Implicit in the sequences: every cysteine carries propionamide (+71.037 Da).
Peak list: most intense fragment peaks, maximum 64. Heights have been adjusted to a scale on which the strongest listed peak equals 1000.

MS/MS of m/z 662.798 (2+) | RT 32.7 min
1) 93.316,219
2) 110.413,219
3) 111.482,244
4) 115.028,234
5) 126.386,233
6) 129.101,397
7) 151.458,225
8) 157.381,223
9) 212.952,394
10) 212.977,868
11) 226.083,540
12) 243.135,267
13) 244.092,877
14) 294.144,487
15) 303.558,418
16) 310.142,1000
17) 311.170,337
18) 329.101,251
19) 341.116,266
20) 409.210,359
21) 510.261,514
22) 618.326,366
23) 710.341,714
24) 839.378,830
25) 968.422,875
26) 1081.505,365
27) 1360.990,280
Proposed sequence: ENLEEEATVM(diox)K, good
Formula: C53H89N13O24S | Monoisotopic mass: 1323.5864 Da | Share of listed intensity explained: 56% | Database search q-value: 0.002 | Order not fixed by the main ion series: E1-N2, E6-A7, M10-K11
Matched peaks: 129.101 is y(1)-H2O; 226.083 is b(2)-H2O; 243.135 is internal LE; 244.092 is b(2); 310.142 is y(2); 409.210 is y(3); 510.261 is y(4); 710.341 is y(6); 839.378 is y(7); 968.422 is y(8); 1081.505 is y(9)

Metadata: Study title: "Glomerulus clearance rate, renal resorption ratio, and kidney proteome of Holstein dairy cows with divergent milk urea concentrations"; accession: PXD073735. The origin of the sample is Bos taurus. The protein sample was treated with trypsin for digestion. Instrument used: Q Exactive HF.